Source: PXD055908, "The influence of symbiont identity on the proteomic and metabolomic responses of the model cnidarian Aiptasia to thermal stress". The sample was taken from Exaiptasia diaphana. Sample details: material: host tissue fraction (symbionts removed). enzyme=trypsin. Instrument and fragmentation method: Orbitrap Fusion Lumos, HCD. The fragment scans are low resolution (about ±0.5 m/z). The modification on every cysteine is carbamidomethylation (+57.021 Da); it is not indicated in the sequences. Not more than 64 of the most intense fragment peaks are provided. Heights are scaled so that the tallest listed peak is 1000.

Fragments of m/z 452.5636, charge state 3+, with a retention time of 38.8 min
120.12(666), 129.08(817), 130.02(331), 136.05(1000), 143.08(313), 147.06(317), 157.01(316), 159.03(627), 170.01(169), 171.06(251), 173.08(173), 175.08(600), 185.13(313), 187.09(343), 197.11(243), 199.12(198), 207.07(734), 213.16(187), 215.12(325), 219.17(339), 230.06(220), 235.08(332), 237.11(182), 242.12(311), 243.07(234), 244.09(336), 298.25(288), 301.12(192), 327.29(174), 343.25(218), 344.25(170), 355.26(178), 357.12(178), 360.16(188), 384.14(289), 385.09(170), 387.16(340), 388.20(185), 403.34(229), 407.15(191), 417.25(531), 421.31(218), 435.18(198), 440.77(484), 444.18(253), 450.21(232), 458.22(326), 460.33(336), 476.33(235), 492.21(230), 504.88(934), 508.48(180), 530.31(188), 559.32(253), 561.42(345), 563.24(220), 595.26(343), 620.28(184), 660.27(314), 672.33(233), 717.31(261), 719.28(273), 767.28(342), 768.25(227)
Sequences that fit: {"AYIGALGDHAPDR": "99%"}
Mods: none | Elemental formula: C59H90N18O19 | Monoisotopic mass: 1354.6630 Da | Error: +4.4 ppm | Matched intensity: 33% | Cleavages seen: 8 of 12 | Precursor neutral mass: 1354.669 Da
Explained peaks:
immonium Y: 136.05
y1: 175.08
a2: 207.07
b2: 235.08
y5^2+: 298.25
y7^2+: 384.14
y3: 387.16
y8^2+: 440.77
b9^2+: 450.21
y4: 458.22
y10^2+: 504.88
y11^2+: 561.42
y5: 595.26
y7: 767.28